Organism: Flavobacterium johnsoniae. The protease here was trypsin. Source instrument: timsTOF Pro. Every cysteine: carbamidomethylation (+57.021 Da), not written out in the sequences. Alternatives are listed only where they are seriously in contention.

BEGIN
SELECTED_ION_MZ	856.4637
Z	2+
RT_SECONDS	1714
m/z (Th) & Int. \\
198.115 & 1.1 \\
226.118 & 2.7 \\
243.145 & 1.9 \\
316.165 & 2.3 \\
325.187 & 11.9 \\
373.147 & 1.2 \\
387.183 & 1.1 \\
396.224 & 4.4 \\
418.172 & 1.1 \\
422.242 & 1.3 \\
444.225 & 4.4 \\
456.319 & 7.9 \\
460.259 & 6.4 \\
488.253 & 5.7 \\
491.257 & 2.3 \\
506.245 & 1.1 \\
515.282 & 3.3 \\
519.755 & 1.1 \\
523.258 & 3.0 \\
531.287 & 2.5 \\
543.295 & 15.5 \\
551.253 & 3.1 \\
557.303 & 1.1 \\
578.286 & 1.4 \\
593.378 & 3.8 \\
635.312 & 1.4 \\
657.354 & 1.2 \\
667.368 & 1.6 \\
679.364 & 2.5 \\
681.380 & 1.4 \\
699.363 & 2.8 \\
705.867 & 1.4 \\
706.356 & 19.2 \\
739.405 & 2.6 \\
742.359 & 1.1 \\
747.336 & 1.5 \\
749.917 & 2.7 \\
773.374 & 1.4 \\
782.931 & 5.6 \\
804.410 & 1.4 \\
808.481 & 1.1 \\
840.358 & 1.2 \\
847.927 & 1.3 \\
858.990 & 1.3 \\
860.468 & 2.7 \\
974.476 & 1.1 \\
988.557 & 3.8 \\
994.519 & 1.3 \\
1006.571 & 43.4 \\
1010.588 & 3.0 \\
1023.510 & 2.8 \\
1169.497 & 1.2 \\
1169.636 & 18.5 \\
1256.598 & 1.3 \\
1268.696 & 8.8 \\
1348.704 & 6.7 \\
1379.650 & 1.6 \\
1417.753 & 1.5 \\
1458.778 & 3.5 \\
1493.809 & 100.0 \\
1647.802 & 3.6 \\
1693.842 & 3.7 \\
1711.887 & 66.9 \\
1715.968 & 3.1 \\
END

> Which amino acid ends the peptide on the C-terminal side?
Lysine (K)

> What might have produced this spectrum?
FAPQVYPTSQHPIVK
Confidence: confident, 99%
Other candidates: none close

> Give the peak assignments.
y4 = 456.32; y5 +H = 593.38; y7 +SQ = 808.48; y9 +PT = 1006.57; y10 +Y = 1169.64; y11 +V = 1268.70; y13 +PQ = 1493.81; y14++ +A = 782.93; b3 +FAP = 316.17; b4 +Q = 444.23; b5 +V = 543.30; b6 +Y = 706.36; b11 = 1256.60; y7-NH3++ = 396.22; y9-H2O = 988.56; b9-NH3 = 974.48; internal PQ = 226.12; internal PQV = 325.19; internal PQVY = 488.25

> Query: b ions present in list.
b3, b4, b5, b6 and b11.

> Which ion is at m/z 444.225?
m/z 444.225 corresponds to b4, i.e. the first 4 residues (FAPQ), charge 1+.

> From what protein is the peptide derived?
Gliding motility protein GldG (gldG, Q93LN0), residues 346 to 360; it is shared, with other genes numbering 2.